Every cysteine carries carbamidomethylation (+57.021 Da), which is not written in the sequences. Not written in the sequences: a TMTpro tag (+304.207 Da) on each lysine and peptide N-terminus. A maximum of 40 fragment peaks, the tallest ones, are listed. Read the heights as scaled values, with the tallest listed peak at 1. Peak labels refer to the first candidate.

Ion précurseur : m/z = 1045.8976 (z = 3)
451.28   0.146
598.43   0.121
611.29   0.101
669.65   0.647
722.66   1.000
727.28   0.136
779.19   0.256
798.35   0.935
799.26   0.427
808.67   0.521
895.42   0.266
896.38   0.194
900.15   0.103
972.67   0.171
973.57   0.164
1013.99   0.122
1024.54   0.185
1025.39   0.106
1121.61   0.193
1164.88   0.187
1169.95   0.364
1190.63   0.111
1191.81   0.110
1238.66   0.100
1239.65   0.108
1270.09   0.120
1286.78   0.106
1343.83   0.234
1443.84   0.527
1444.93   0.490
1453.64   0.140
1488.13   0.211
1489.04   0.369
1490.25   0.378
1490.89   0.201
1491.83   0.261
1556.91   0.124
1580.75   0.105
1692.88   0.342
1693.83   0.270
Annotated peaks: 451.28 [y1] | 598.43 [y2] | 808.67 [y4] | 1024.54 [y6] | 1443.84 [y10] | 722.66 [y10^2] | 1556.91 [y11] | 779.19 [y11^2] | 900.15 [y13^2] | 1013.99 [y15^2] | 1169.95 [y18^2] | 1286.78 [y20^2] | 727.28 [b3] | 798.35 [b4] | 1238.66 [b8] | 1692.88 [b12] | 1164.88 [b18^2] | 1270.09 [b20^2] | 895.42 [b5 or b13^2] | 799.26 [b4 isotope] | 1025.39 [y6 isotope] | 1444.93 [y10 isotope] | 1693.83 [b12 isotope]
Best match: MQYAPNTQVEILPQGHESPIFK
Assignment confidence: confident, 99%
Mods: only the fixed ones; Precursor mass error: -0.3 ppm; Matched intensity: 65%; Source protein: Macrophage-capping protein (CAPG, P40121); Protein positions: 320-341; Species: Homo sapiens; Precursor neutral mass: 3134.671 Da; Residues whose order the peaks leave open: M1-Q2, P5-T7, E10-I11, P13-H16, E17-S18, P19-I20

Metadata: Sample source (organism): Homo sapiens. The study maps ERK-dependent protein and phosphosite changes in KRAS mutant pancreatic cancer cell lines treated with the selective ERK1/2 inhibitor SCH772984 or DMSO for 1 and 24 h. Each cell line forms one TMTpro 16-plex set (quadruplicates per condition and time), fractionated by high-pH reversed phase and analysed for global proteome and Fe-NTA/TiO2-enriched phosphoproteome. Recorded for this sample: material: cultured cells; health: pancreatic ductal adenocarcinoma (KRAS mutant); extract: total peptides (global proteome); multiplexed conditions: SCH772984 1 uM vs vehicle (DMSO), 1 h and 24 h; fraction: 8. For digestion, trypsin was used. Spectra from Orbitrap Fusion Lumos, fragmentation method CID. Fragment masses are of low resolution, good to about 0.5 m/z.